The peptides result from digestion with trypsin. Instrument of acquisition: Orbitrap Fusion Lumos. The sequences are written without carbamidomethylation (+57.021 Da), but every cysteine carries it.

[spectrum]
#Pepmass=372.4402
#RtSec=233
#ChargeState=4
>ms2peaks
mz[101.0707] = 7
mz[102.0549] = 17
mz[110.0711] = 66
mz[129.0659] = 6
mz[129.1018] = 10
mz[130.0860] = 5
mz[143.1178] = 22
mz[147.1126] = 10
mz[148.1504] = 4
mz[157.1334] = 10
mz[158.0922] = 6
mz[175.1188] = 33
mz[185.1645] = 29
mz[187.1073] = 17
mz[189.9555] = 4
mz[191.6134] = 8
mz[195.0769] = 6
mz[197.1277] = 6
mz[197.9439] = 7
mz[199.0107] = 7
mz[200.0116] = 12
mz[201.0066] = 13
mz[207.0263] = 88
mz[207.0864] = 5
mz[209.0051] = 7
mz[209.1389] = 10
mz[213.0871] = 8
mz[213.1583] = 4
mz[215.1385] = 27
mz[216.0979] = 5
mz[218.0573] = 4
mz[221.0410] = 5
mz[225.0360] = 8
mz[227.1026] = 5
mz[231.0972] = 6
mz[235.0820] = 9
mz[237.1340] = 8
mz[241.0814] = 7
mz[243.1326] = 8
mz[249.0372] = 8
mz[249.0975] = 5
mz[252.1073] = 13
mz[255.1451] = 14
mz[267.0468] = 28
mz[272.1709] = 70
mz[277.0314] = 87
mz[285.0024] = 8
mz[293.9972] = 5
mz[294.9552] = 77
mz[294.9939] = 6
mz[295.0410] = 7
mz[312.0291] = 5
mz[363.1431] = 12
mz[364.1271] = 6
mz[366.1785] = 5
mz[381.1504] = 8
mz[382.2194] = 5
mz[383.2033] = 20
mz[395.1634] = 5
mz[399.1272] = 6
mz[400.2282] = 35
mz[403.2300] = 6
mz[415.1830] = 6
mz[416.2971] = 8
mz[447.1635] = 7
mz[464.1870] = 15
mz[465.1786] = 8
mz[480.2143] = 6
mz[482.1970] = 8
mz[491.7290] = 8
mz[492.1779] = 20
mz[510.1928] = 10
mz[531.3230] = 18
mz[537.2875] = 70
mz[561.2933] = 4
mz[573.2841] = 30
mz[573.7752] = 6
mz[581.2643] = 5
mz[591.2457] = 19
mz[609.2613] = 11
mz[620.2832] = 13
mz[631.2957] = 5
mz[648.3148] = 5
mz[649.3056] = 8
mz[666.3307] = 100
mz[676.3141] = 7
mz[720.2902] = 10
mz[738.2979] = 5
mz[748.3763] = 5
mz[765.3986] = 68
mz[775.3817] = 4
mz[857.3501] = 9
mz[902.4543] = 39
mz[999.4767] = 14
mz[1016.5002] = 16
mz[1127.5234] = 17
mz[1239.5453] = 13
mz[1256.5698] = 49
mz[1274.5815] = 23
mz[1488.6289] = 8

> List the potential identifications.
{"VLEENHVEHQPR": "99%"}

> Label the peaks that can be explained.
immonium Q (101.0707); immonium E (102.0549); immonium H (110.0711); y1-NH3 (158.0922); y1 (175.1188); a2 (185.1645); HV-CO internal (209.1389); b2 (213.1583); LE-CO internal (215.1385); HV internal (237.1340); LE internal (243.1326); NH internal (252.1073); y2-NH3 (255.1451); y2 (272.1709); ENH-H2O internal (363.1431); HVE internal (366.1785); ENH internal (381.1504); y3-H2O (382.2194); y6++ (383.2033); EHQ internal (395.1634); y3 (400.2282); EENH internal (510.1928); y4 (537.2875); y5-H2O (648.3148); y5-NH3 (649.3056); y5 (666.3307); y6-NH3 (748.3763); y6 (765.3986); y7 (902.4543); y8-NH3 (999.4767); y8 (1016.5002); y9-H2O (1127.5234); y10-H2O (1256.5698); y10 (1274.5815)

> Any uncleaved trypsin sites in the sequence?
Missed cleavages: none.